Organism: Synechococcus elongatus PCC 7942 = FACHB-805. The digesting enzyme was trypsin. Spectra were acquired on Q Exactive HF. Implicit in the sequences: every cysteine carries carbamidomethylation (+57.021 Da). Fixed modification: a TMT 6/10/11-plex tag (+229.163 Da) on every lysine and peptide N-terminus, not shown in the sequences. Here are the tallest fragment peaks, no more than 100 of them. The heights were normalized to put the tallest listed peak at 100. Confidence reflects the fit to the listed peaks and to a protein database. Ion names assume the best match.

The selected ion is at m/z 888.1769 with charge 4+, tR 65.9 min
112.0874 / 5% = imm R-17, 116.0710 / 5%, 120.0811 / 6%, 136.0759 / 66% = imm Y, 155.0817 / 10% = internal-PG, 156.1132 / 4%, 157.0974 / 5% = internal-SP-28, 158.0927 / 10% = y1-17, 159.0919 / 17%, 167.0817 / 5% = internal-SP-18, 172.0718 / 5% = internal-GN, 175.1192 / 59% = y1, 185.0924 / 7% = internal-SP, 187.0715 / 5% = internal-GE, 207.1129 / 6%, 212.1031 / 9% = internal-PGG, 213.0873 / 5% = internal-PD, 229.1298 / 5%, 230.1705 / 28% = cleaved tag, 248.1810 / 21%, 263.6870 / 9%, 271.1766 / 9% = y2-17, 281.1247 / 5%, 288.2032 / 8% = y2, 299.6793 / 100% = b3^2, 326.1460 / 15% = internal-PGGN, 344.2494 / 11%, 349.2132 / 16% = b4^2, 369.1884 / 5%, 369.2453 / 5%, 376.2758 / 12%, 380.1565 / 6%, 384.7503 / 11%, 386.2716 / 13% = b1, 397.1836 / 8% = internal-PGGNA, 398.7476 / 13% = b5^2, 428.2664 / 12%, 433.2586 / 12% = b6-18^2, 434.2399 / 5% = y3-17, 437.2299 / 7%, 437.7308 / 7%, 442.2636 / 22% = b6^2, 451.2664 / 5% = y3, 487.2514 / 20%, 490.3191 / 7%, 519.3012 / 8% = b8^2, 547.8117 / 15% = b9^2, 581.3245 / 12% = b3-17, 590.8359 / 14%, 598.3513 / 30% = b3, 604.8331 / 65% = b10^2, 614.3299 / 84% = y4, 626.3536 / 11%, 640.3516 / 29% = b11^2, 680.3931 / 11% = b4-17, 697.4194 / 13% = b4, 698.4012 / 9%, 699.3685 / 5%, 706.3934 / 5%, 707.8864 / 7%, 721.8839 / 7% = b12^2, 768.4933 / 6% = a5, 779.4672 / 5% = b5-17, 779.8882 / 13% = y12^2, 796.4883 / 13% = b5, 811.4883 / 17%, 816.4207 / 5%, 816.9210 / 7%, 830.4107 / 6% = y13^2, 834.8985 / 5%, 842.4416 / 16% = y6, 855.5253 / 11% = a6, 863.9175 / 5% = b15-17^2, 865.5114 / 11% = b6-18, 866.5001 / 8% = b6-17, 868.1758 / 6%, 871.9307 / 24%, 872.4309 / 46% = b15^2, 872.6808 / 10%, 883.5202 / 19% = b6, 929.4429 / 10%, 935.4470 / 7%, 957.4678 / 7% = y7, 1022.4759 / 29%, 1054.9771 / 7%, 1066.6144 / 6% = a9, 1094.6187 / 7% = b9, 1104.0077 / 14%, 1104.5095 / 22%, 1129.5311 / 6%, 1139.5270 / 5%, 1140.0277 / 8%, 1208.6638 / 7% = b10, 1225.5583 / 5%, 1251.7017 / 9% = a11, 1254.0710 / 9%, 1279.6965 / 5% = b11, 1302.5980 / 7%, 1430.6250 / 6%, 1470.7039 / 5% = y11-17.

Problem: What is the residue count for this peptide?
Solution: Its length is 29 residues.

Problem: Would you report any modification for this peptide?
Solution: Yes, the peptide is modified: oxidation on M16.

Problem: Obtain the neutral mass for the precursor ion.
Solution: 3548.678 Da = 4 × (m/z − 1.00728).

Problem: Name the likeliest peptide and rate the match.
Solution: RPDVVSPGGNAYGEDM(+15.99)TATCLRDLDYYLR 0.99

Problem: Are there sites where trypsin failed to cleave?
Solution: Missed cleavages: 1; C-terminal to R22.